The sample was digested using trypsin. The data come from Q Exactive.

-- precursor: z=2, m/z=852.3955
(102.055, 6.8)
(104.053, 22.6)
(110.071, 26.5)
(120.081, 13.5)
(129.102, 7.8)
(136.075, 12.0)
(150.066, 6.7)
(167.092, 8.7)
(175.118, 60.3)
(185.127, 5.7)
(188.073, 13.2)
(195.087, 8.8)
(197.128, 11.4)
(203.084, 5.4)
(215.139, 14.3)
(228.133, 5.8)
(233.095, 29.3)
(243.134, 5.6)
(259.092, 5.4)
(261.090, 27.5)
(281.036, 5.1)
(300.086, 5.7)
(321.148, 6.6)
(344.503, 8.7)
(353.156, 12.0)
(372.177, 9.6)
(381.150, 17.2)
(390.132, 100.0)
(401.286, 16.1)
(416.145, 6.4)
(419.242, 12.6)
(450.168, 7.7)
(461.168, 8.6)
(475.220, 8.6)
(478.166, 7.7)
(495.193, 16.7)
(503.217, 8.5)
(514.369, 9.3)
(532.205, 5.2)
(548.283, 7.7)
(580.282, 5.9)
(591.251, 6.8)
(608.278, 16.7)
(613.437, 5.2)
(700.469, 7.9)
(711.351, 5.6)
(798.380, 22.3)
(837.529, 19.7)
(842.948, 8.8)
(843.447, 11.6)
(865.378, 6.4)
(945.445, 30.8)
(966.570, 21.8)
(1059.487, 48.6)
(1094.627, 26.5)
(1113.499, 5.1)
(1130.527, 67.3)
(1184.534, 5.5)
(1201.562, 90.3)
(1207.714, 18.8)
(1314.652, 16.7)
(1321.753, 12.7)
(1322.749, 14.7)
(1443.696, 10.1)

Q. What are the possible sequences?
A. MEEIAANFSYEMIR
Estimated confidence: 99%

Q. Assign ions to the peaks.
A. immonium E 102.055, immonium M 104.053, immonium F 120.081, immonium Y 136.075, y1 175.118, int IA 185.127, int EI-CO 215.139, a2 233.095, int EI 243.134, int EE 259.092, b2 261.090, int EEI 372.177, b3 390.132, y3 419.242, a4 475.220, b4 503.217, y4 548.283, y5 711.351, y6 798.380, y7 945.445, y8 1059.487, y9-NH3 1113.499, y9 1130.527, y10-NH3 1184.534, y10 1201.562, y11 1314.652, y12 1443.696

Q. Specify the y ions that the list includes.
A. y1, y3, y4, y5, y6, y7, y8, y9, y10, y11 and y12.

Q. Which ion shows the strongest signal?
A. Ion: b3. m/z: 390.132. Corresponds to the first 3 residues (MEE), charge 1+.

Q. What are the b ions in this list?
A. b2, b3 and b4.